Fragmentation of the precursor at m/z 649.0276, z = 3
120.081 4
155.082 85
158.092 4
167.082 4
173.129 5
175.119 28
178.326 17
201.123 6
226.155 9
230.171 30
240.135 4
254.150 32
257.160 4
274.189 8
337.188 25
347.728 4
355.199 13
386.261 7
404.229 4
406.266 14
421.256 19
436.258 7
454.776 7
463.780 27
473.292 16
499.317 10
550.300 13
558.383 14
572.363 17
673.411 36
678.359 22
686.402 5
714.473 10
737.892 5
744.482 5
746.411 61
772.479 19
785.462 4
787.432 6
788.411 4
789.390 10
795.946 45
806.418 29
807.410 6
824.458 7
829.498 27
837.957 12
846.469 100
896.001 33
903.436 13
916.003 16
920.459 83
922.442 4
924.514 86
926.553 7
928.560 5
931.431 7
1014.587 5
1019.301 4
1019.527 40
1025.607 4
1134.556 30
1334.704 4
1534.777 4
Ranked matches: {"PGVTVK[+229.1629]DVNQQEFVR": 0.99}
Mods: a TMT 6/10/11-plex tag on K6 | Formula: C83[13C]4H142N23[15N]O26 | Theoretical neutral mass: 1944.0632 Da | Mass error: -1.1 ppm | Intensity explained: 87% | Source protein: Small ribosomal subunit protein eS19 (RPS19, P39019) | Order not shown by the fragments: none
Fragment annotation:
ion	m/z
immonium F	120.081
b2+	155.082
y1-NH3+	158.092
internal VT-CO	173.129
y1+	175.119
internal VT	201.123
a3+	226.155
tag ion	230.171
b3+	254.150
y2-NH3+	257.160
y2+	274.189
b4-H2O+	337.188
b4+	355.199
y3-NH3+	404.229
b6++	406.266
y3+	421.256
b5-H2O+	436.258
b7-H2O++	454.776
b7++	463.780
internal K[+229.1629]D	473.292
y4+	550.300
internal TVK[+229.1629]	558.383
internal VK[+229.1629]D	572.363
internal TVK[+229.1629]D	673.411
y5+	678.359
internal K[+229.1629]DVN	686.402
y10-NH3++	737.892
y10++	746.411
y11-NH3++	787.432
y6-H2O+	788.411
y6-NH3+	789.390
y11++	795.946
y6+	806.418
y12-NH3++	837.957
y12++	846.469
y13++	896.001
y7-NH3+	903.436
y14-NH3++	916.003
y7+	920.459
y14++	924.514
b7+	926.553
y8+	1019.527
y9+	1134.556

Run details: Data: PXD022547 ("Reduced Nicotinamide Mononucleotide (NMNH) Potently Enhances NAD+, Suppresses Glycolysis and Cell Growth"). The sample is from Homo sapiens. Conditions of this sample: material: cultured cells. The enzyme used for digestion was trypsin. Spectra were acquired by HCD fragmentation; the instrument was Orbitrap Fusion Lumos.